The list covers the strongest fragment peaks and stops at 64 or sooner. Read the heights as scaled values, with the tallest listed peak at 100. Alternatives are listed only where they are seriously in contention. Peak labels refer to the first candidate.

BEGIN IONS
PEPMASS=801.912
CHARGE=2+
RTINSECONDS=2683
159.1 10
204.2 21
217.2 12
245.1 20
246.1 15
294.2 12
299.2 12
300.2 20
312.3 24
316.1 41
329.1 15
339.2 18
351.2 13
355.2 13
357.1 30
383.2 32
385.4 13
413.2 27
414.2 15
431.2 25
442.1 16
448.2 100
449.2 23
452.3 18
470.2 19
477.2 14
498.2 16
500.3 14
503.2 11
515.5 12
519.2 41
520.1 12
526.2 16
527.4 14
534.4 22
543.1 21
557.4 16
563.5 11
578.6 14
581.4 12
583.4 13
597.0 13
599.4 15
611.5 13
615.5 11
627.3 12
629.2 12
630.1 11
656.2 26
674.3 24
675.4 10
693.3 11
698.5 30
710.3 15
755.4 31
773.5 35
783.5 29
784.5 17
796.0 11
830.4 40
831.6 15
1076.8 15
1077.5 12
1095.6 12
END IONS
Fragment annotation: 204.2 = y2 +AN, 351.2 = y3 +F, 448.2 = y4 +P, 519.2 = y5 +A, 830.4 = y8 +PTL, 217.2 = b2 +ES, 674.3 = b6, 773.5 = b7 +V, 431.2 = y4-NH3, 357.1 = b4-H2O, 470.2 = b5-H2O, 656.2 = b6-H2O, 755.4 = b7-H2O, 159.1 = immonium W, 449.2 = y4 iso1, 520.1 = y5 iso1, 675.4 = b6 iso1, 831.6 = y8 iso1
Best candidate: ESGTIWVPTLAPFAN
Conf.: almost certain
Chemical formula: C75H111N17O22 | Matched intensity: 39% | Backbone bonds with an ion: 7 of 14 | Residues whose order the peaks leave open: E1-S2, G3-W6, P8-L10, A14-N15

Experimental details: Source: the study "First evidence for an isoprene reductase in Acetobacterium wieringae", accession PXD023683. Sample details: organism: enrichment culture (Acetobacterium wieringae and Comamonas sp.); material: cells; medium: H2/bicarbonate minimal medium; treatment: no isoprene; time: 10 days. The proteins had been digested by trypsin. Acquisition details: instrument Orbitrap Fusion Lumos, fragmentation HCD. Fragment m/z values are accurate only to about 0.5.